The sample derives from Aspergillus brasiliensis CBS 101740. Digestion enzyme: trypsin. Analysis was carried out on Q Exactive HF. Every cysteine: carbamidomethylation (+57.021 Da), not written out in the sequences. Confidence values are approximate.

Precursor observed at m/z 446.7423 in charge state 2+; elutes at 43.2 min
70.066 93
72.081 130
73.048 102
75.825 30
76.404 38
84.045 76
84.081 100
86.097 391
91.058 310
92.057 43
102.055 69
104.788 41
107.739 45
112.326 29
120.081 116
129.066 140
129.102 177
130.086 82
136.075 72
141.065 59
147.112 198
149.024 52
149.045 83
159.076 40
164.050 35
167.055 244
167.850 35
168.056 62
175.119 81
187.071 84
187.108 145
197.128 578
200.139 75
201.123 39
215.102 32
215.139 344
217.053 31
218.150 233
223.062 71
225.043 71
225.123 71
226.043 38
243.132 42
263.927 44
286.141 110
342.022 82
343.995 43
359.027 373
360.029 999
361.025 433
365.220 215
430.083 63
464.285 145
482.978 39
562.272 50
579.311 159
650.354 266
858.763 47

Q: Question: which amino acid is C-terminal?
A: Lysine, K.

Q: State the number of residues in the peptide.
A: It has 8 residues.

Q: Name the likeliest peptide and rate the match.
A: EIADVFAK [0.99]

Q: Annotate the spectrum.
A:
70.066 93 ?
72.081 130 imm V
73.048 102 ?
75.825 30 ?
76.404 38 ?
84.045 76 imm E-H2O
84.081 100 imm K-NH3
86.097 391 imm L/I
91.058 310 ?
92.057 43 ?
102.055 69 a1
104.788 41 ?
107.739 45 ?
112.326 29 ?
120.081 116 imm F
129.066 140 ?
129.102 177 y1-H2O
130.086 82 y1-NH3
136.075 72 ?
141.065 59 ?
147.112 198 y1
149.024 52 ?
149.045 83 ?
159.076 40 ?
164.050 35 ?
167.055 244 ?
167.850 35 ?
168.056 62 ?
175.119 81 ?
187.071 84 ?
187.108 145 ?
197.128 578 ?
200.139 75 y2-H2O
201.123 39 y2-NH3
215.102 32 ?
215.139 344 a2
217.053 31 ?
218.150 233 y2
223.062 71 ?
225.043 71 ?
225.123 71 b2-H2O
226.043 38 ?
243.132 42 b2
263.927 44 ?
286.141 110 internal ADV
342.022 82 ?
343.995 43 ?
359.027 373 ?
360.029 999 ?
361.025 433 ?
365.220 215 y3
430.083 63 ?
464.285 145 y4
482.978 39 ?
562.272 50 ?
579.311 159 y5
650.354 266 y6
858.763 47 ?